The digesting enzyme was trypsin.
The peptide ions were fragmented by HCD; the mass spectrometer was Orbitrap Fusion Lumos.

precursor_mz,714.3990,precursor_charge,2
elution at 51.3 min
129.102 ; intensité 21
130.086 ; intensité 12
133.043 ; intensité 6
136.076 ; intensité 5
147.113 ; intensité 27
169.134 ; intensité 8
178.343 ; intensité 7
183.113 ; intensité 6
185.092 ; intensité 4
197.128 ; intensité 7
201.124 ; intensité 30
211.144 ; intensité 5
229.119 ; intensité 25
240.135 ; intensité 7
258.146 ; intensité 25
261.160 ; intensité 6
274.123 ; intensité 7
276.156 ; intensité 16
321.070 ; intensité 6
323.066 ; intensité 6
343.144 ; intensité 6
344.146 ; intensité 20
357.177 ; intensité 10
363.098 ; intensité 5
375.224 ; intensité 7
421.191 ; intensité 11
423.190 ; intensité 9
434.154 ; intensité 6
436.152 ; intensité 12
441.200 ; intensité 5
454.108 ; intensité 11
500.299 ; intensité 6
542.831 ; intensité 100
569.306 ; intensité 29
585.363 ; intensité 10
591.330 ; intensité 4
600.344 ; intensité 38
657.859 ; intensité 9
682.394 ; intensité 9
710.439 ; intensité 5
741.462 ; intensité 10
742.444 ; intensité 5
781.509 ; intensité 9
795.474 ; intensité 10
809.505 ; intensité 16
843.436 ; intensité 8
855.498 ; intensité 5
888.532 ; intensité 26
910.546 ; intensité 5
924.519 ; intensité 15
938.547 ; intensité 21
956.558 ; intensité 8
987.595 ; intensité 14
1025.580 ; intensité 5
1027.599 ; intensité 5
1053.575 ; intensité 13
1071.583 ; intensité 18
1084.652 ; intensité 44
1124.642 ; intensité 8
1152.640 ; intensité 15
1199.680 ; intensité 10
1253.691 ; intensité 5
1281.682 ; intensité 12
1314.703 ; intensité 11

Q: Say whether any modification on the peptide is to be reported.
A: Modifications to report: none.

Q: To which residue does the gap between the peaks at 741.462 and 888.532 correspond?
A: The residue mass of phenylalanine (F) is 147.068, which matches the gap of 147.070.

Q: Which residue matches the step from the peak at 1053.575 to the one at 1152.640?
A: Taking the difference yields 99.065, in agreement with valine (V), residue mass 99.068.

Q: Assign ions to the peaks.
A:
  147.113 y_1 +K
  276.156 y_2 +E
  375.224 y_3 +V
  585.363 y_5 +PL
  741.462 y_6 +R
  888.532 y_7 +F
  987.595 y_8 +V
  1084.652 y_9 +P
  542.831 y_9(2+)
  1199.680 y_10 +D
  600.344 y_10(2+)
  1314.703 y_11 +D
  657.859 y_11(2+)
  229.119 b_2 +LD
  344.146 b_3 +D
  441.200 b_4 +P
  843.436 b_7 +VFR
  1053.575 b_9 +PL
  1152.640 b_10 +V
  1281.682 b_11 +E
  129.102 y_1-H2O
  130.086 y_1-NH3
  258.146 y_2-H2O
  423.190 b_4-H2O
  201.124 a_2
  1025.580 a_9
  1124.642 a_10
  1253.691 a_11
  169.134 int. PV-CO
  197.128 int. PV
  211.144 int. PL
  500.299 int. PVFR
  710.439 int. PVFRPL

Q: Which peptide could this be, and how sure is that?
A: LDDPVFRPLVEK (99%)

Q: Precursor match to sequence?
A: m/z calculated: 714.3983. Resulting error: +1.0 ppm.

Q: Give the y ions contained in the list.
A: y1, y2, y3, y5, y6, y7, y8, y9, y10 and y11.

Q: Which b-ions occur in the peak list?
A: b2, b3, b4, b7, b9, b10 and b11.

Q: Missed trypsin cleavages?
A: None were missed.